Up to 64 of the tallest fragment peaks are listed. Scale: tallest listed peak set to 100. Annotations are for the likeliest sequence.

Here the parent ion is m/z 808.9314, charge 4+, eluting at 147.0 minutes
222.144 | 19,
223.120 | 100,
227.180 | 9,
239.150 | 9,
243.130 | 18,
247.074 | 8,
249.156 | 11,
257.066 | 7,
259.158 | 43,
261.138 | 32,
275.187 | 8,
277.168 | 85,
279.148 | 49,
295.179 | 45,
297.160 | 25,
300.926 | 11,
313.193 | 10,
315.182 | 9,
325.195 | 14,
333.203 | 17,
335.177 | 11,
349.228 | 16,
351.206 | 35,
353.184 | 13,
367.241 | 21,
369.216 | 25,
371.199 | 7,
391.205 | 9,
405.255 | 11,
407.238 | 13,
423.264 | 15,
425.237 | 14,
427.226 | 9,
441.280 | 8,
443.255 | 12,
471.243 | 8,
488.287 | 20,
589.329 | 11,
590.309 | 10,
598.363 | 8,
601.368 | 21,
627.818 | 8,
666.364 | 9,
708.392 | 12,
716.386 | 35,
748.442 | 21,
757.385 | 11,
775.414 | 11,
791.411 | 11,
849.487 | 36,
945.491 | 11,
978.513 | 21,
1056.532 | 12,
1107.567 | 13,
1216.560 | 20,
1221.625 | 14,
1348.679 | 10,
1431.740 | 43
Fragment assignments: y4 (488.287) | y5 +I (601.368) | y6 +F (748.442) | y7 +T (849.487) | y7^2 (425.237) | y8 +E (978.513) | y9 +E (1107.567) | y10 +N (1221.625) | y12 +PL (1431.740) | y12^2 (716.386)
Proposed peptide: TSLLDNMIGVGDMVLLEPLNEETFINNLK
Probability: 0.90
Bonds covered: 8 of 28
Source protein: Unconventional myosin-Ib (MYO1B, O43795)
Position in protein: 8-36
Species: Homo sapiens
Neutral mass: 3231.696 Da

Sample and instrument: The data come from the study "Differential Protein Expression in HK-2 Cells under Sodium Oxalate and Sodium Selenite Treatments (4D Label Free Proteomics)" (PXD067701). The sample analysed here came from Homo sapiens. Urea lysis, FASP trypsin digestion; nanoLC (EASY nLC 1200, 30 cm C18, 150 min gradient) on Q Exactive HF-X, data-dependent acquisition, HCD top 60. Sample conditions: strain: HK-2; material: cells; treatment: sodium oxalate. The peptides come from proteins digested with trypsin. Peptide fragmentation: HCD.